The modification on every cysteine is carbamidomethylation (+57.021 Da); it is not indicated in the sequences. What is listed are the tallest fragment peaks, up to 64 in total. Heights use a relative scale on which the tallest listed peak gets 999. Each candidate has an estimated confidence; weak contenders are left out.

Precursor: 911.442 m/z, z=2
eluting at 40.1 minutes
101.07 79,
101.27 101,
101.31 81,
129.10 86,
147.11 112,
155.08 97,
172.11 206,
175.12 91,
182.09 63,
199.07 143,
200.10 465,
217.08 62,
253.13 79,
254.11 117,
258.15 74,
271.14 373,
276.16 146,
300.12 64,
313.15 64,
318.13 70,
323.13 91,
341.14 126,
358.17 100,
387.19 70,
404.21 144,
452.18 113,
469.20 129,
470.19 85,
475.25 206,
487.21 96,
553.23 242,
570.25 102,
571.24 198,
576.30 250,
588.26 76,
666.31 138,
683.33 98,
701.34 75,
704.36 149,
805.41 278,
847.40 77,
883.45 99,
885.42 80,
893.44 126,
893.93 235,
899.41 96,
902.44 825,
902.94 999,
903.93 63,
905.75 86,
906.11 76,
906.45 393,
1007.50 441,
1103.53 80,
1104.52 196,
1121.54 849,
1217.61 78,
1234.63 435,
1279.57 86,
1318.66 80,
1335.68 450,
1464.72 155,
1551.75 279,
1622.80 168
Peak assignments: 147.11 -> y1 +K; 276.16 -> y2 +E; 404.21 -> y3 +Q; 475.25 -> y4 +A; 576.30 -> y5 +T; 704.36 -> y6 +Q; 805.41 -> y7 +T; 906.45 -> y8 +T; 1007.50 -> y9 +T; 1121.54 -> y10 +N; 1234.63 -> y11 +L; 1335.68 -> y12 +T; 1464.72 -> y13 +E; 1551.75 -> y14 +S; 1622.80 -> y15 +A; 200.10 -> b2 +QA; 271.14 -> b3 +A; 358.17 -> b4 +S; 487.21 -> b5 +E; 588.26 -> b6 +T; 701.34 -> b7 +L; 129.10 -> y1-H2O; 258.15 -> y2-H2O; 387.19 -> y3-NH3; 1103.53 -> y10-H2O; 1104.52 -> y10-NH3; 1217.61 -> y11-NH3; 1318.66 -> y12-NH3; 182.09 -> b2-H2O; 253.13 -> b3-H2O; 254.11 -> b3-NH3; 341.14 -> b4-NH3; 469.20 -> b5-H2O; 470.19 -> b5-NH3; 570.25 -> b6-H2O; 571.24 -> b6-NH3; 683.33 -> b7-H2O; 899.41 -> b9-NH3; 101.07 -> a1; 172.11 -> a2; 902.44 -> parent-H2O(2+); 902.94 -> parent-NH3(2+); 199.07 -> internal SE-H2O; 217.08 -> internal SE; 300.12 -> internal SET-H2O; 318.13 -> internal SET
What it could be:
1. QAASETLNTTTQTAQEK, firm, 99%
PTMs: none
Formula: C73H124N22O32
Calculated mass: 1820.8752 Da
Matched intensity: 83%
Backbone bonds with an ion: 15 of 16
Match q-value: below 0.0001
Precursor neutral mass: 1820.869 Da

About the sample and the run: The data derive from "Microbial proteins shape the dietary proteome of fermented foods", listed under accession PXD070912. Metaproteomic survey of 17 fermented foods, each analysed in triplicate, to measure how much microbial protein contributes to the food proteome. This subset holds three tempeh runs. Sample details: material: tempeh; extract: SDS lysate, S-Trap tryptic peptides. Protease: trypsin. Which instrument and fragmentation? Orbitrap Exploris 480 and HCD.